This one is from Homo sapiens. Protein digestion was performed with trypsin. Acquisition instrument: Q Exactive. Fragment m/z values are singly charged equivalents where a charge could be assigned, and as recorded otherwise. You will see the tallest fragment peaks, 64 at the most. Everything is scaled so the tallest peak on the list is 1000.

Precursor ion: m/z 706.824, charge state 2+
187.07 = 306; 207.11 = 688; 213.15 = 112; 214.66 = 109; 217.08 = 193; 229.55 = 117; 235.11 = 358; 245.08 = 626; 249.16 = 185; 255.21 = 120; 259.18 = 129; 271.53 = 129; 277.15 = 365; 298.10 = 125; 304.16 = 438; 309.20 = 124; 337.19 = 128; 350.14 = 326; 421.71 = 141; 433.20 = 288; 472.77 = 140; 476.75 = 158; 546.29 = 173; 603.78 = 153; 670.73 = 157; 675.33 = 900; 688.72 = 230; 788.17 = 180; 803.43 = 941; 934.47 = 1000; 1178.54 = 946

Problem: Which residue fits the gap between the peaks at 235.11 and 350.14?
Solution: The distance between the peaks is 115.03, which fits the residue mass of aspartate (D), 115.03.

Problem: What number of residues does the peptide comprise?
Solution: Its length is 11 residues.

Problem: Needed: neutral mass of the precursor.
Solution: From (m/z − 1.00728) × 2 we get 1411.633 Da.

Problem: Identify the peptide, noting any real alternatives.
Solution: {"YADEMKEIQ[+0.9840]ER": "98%"}

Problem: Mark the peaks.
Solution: AD internal 187.07, a2+ 207.11, DE-CO internal 217.08, b2+ 235.11, DE internal 245.08, y2+ 304.16, b3+ 350.14, y3+ 433.20, y4+ 546.29, y5+ 675.33, y6+ 803.43, y7+ 934.47, y9+ 1178.54